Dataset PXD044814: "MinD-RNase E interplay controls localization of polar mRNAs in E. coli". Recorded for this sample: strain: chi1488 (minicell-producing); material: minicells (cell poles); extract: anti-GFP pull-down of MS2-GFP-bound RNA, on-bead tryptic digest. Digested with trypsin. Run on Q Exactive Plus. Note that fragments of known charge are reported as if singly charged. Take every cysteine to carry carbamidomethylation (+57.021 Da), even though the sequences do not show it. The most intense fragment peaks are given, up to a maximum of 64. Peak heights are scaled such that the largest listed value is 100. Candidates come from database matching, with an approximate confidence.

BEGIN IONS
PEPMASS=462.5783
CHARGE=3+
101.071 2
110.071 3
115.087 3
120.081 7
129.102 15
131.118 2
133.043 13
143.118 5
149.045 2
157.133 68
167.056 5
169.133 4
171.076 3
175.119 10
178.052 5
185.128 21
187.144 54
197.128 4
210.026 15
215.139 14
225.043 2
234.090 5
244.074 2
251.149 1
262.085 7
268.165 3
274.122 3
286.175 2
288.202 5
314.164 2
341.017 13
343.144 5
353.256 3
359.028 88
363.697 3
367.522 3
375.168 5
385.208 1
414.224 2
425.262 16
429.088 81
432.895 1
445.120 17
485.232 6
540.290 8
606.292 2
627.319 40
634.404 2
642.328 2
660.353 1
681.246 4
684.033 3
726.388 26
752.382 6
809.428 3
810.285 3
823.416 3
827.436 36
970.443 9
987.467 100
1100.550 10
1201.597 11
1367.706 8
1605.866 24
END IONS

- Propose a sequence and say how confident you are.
  ALTICTVSDHIR [99%]

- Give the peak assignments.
  110.071 Imm-H
133.043 Imm-C(cam)
157.133 a2
175.119 y1
185.128 b2
187.144 internal LT-28
197.128 internal LT-18
215.139 internal LT
234.090 internal CT-28
244.074 internal CT-18
251.149 internal HI
262.085 internal CT
268.165 b3-18
274.122 internal IC
286.175 b3
288.202 y2
314.164 y5^2
363.697 y6^2
367.522 y9^3
375.168 internal TIC
414.224 y7^2
425.262 y3
485.232 y8-18^2
540.290 y4
627.319 y5
642.328 b6-18
726.388 y6
809.428 y7-18
827.436 y7
970.443 y8-17
987.467 y8
1100.550 y9
1201.597 y10